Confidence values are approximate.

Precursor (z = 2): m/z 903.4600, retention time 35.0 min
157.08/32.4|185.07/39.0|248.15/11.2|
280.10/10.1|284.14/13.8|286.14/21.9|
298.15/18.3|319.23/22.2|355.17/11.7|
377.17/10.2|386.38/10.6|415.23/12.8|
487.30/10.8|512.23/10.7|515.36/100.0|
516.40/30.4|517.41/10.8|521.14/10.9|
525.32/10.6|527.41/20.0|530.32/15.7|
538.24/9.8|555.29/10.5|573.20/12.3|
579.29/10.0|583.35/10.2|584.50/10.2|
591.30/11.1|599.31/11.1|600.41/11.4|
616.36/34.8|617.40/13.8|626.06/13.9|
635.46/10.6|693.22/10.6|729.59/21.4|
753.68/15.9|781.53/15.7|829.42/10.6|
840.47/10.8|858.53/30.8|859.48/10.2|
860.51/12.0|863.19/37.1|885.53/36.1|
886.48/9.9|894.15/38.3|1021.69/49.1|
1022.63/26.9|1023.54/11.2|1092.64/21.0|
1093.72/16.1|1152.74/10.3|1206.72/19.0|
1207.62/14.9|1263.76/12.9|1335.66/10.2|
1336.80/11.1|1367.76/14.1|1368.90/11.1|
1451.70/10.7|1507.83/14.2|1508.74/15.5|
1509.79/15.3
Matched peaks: 319.23 [y3], 515.36 [y5], 616.36 [y6], 729.59 [y7], 858.53 [y8], 1021.69 [y9], 1092.64 [y10], 1207.62 [y11], 1336.80 [y12], 1451.70 [y13], 1508.74 [y14], 185.07 [b2], 298.15 [b3], 355.17 [b4], 599.31 [b6], 840.47 [y8-18], 157.08 [a2], 894.15 [precursor-18^2+], 516.40 [y5 isotope], 617.40 [y6 isotope], 859.48 [y8 isotope], 1022.63 [y9 isotope], 1093.72 [y10 isotope], 1509.79 [y14 isotope]
Rank 1: AILGDEN(deam)AYELTPVTAK, probability 85%
Molecular formula: C80H128N18O29
Theoretical neutral mass: 1804.9095 Da
Precursor error: -2.2 ppm
Explained intensity: 53%
Neutral mass: 1804.905 Da

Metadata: Sample conditions: organism: enrichment culture (Acetobacterium wieringae and Comamonas sp.); material: cells; medium: H2/bicarbonate minimal medium; treatment: no isoprene; time: 10 days. The enzyme used for digestion was trypsin. Recorded with HCD fragmentation (instrument: Orbitrap Fusion Lumos). Fragment tolerance: 0.5 m/z.